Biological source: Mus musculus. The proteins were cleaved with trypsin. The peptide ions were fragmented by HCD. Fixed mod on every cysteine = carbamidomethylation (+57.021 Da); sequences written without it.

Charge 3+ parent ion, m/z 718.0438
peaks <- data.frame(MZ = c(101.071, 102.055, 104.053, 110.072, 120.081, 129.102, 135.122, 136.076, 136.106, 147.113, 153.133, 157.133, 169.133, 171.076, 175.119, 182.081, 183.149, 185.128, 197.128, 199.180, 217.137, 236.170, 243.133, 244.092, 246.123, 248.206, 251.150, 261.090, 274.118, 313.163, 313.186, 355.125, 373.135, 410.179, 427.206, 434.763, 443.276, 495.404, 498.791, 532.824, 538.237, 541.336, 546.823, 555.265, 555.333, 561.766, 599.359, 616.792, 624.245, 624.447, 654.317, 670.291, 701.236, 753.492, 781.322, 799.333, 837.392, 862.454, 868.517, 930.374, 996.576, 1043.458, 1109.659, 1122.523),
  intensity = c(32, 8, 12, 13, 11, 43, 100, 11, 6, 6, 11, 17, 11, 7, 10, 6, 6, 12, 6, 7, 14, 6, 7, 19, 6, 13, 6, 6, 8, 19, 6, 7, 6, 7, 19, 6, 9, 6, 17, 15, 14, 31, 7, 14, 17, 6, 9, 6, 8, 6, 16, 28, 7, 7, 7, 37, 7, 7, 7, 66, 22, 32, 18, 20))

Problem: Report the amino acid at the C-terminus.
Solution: Lysine [K].

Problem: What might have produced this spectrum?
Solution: LK(+6)K(+6)LEEDQIIMEDQNCK(+6) (99%)

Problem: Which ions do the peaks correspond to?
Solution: 101.071 = imm. Q; 102.055 = imm. E; 104.053 = imm. M; 135.122 = y1-H2O; 136.106 = y1-NH3; 153.133 = y1; 183.149 = b3-NH3++; 243.133 = int. LE; 244.092 = int. DQ; 248.206 = b2; 261.090 = int. ME; 313.163 = y2; 355.125 = int. EDQ-H2O; 373.135 = int. EDQ; 410.179 = y3-NH3; 427.206 = y3; 434.763 = b7++; 495.404 = b4; 498.791 = b8++; 538.237 = y4-NH3; 546.823 = b9-NH3++; 555.265 = y4; 555.333 = b9++; 624.447 = b5; 670.291 = y5; 753.492 = b6; 781.322 = y6-H2O; 799.333 = y6; 868.517 = b7; 930.374 = y7; 996.576 = b8; 1043.458 = y8; 1109.659 = b9

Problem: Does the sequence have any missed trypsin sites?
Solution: No.

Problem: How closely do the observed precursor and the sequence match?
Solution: Theoretical m/z 718.0423; mass error +2.1 ppm.

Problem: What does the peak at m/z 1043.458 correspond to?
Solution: The peak at m/z 1043.458 is y8: the last 8 residues (IMEDQNCK), charge 1+.

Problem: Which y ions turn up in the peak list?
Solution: y1, y2, y3, y4, y5, y6, y7 and y8.